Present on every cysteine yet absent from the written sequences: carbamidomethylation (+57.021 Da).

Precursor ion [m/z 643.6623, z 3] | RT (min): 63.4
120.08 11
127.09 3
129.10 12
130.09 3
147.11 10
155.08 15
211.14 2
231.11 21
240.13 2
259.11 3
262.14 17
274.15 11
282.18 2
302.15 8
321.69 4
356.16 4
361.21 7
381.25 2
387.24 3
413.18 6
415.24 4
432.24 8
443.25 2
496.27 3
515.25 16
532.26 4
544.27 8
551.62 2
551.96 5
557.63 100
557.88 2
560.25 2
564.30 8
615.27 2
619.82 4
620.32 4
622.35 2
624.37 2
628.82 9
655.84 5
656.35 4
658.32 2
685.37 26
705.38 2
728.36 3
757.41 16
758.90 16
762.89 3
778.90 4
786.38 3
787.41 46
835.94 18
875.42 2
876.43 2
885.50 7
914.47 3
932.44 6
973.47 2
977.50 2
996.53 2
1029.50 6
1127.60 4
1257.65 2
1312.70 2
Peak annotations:
m/z 147.11: y(1)
m/z 262.14: y(2)
m/z 361.21: y(3)
m/z 432.24: y(4)
m/z 321.69: y(6)(2+)
m/z 757.41: y(7)
m/z 885.50: y(8)
m/z 443.25: y(8)(2+)
m/z 1127.60: y(10)
m/z 564.30: y(10)(2+)
m/z 628.82: y(11)(2+)
m/z 685.37: y(12)(2+)
m/z 758.90: y(13)(2+)
m/z 787.41: y(14)(2+)
m/z 835.94: y(15)(2+)
m/z 557.63: y(15)(3+)
m/z 259.11: b(2)
m/z 356.16: b(3)
m/z 413.18: b(4)
m/z 560.25: b(5)
m/z 129.10: y(1)-H2O
m/z 130.09: y(1)-NH3
m/z 624.37: y(6)-H2O
m/z 996.53: y(9)-NH3
m/z 619.82: y(11)-H2O(2+)
m/z 778.90: y(14)-NH3(2+)
m/z 231.11: a(2)
m/z 532.26: a(5)
m/z 127.09: int. PG-CO
m/z 155.08: int. PG
m/z 211.14: int. PL
m/z 282.18: int. PLA
m/z 302.15: int. FPG
m/z 381.25: int. PLAV
m/z 496.27: int. PLAVD
m/z 544.27: int. PGFLE
m/z 658.32: int. PGFLEN
m/z 120.08: Imm-F
m/z 620.32: y(11)-H2O(2+) isotope
Likeliest peptide: [-18.0106]-EFPGFLENQKDPLAVDK
Confidence: 75%

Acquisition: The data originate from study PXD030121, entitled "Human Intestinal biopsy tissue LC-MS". This sample is of Homo sapiens origin. Sample details: material: colon biopsy tissue; clinical group: severe ulcerative colitis; treatment: none (no infliximab history). Digestion of the proteins employed trypsin. Fragmentation by HCD; spectra measured on Orbitrap Exploris 480.